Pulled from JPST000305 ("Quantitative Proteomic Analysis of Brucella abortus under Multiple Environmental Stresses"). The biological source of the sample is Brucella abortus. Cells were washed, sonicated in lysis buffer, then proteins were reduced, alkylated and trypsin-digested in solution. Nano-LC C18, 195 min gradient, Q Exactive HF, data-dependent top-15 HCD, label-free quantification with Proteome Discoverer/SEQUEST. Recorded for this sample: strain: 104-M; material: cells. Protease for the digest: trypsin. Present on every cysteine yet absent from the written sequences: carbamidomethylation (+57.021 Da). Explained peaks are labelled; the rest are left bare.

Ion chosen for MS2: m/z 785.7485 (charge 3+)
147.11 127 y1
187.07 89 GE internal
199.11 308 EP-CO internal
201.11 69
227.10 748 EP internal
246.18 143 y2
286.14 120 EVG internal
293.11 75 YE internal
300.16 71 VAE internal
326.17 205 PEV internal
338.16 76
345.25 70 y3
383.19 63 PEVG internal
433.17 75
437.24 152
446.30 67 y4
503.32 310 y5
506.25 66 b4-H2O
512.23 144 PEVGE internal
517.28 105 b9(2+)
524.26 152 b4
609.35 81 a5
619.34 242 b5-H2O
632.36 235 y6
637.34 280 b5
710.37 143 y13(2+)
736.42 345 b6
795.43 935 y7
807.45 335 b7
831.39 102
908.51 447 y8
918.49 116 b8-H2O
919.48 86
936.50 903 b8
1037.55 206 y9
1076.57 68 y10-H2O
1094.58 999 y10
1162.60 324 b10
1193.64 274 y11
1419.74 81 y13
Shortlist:
1) WIHSIVAEPEVGEIYEGTVVK: confident
Mods: none
Chemical formula: C109H167N25O33
Calculated mass: 2354.2158 Da
Precursor mass error: +3.3 ppm
Intensity explained: 94%
Source protein: Polyribonucleotide nucleotidyltransferase (pnp, Q57A96)
Protein positions: 613-633
Taxon: Brucella abortus